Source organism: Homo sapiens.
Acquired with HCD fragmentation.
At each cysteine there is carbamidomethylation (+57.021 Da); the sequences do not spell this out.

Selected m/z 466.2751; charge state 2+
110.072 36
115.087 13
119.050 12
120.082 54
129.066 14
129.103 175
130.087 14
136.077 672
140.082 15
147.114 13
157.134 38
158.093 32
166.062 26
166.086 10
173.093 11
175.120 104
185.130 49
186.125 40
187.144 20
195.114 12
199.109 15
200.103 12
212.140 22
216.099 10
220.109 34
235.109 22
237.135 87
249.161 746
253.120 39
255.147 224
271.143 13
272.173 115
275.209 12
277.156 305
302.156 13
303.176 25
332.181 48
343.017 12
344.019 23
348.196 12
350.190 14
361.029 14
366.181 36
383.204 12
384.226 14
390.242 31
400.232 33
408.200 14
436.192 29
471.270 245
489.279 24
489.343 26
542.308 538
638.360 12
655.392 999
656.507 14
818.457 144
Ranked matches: {"IYLAAQPR": "99%"}
PTMs: none
Mass error: +7.4 ppm
Bonds covered: 7 of 7
Identified fragments:
  136.077 imm Y
  157.134 int. LA-CO
  158.093 y1-NH3
  175.120 y1
  185.130 int. LA
  200.103 int. AQ
  249.161 a2
  255.147 y2-NH3
  271.143 int. AAQ
  272.173 y2
  277.156 b2
  348.196 int. YLA
  383.204 y3-NH3
  384.226 int. LAAQ
  390.242 b3
  400.232 y3
  471.270 y4
  542.308 y5
  638.360 y6-NH3
  655.392 y6
  818.457 y7